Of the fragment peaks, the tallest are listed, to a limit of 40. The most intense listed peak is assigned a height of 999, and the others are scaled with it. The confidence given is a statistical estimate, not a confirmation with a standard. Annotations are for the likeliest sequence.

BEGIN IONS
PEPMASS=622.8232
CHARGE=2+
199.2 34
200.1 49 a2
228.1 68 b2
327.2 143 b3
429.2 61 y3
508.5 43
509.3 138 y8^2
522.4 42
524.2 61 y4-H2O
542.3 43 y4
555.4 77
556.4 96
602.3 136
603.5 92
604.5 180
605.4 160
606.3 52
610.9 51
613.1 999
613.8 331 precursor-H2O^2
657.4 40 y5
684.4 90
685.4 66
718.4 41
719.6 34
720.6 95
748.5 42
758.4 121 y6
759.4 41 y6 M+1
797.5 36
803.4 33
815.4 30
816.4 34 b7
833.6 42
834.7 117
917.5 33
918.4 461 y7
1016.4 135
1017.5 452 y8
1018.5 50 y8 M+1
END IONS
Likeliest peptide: NLVC(+57.02)TDLFTR(+6.02) (prob. 0.99)
Mods: carbamidomethylation on C4 and a heavy SILAC label on R10 | Calculated mass: 1243.6326 Da | Share of listed intensity explained: 43% | Bonds covered: 6 of 9 | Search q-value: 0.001 | Taxon: Homo sapiens | Observed mass: 1243.632 Da | Stretches of unproven order: N1-L2, F8-R10

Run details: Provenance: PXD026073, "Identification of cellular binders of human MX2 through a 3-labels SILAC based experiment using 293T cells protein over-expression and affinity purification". organism=Homo sapiens. Conditions of this sample: strain: 293T; material: cell lysate; extract: streptavidin affinity purification. The enzyme used for digestion was trypsin. The instrument used was LTQ Orbitrap Velos. Fragment m/z values are accurate only to about 0.5.